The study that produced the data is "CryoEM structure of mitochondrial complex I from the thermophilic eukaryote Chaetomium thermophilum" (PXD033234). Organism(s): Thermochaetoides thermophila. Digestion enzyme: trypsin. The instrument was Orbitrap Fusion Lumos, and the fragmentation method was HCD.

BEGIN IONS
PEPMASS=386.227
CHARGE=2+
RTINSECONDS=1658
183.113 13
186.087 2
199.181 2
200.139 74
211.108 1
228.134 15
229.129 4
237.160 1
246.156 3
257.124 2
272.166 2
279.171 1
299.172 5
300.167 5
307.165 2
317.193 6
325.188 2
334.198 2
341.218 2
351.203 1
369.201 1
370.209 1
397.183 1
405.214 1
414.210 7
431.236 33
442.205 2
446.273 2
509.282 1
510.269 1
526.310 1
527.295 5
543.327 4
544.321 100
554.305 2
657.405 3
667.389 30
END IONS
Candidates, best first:
#1 NILNAAR, probability 99%
Modified residues: none
Molecular formula: C32H58N12O10
Share of listed intensity explained: 78%
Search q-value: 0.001
Stretches of unproven order: A6-R7
Fragment matches: y(5) (544.321), a(2) (200.139), y(4) (431.236), b(2) (228.134), y(4)-NH3 (414.210), y(3) (317.193), LNA internal (299.172), y(5)-NH3 (527.295), y(3)-NH3 (300.167), y(2)-NH3 (229.129), y(2) (246.156), y(6) (657.405), NA internal (186.087), NAA internal (257.124), b(3) (341.218), b(2)-NH3 (211.108), LNAA internal (370.209)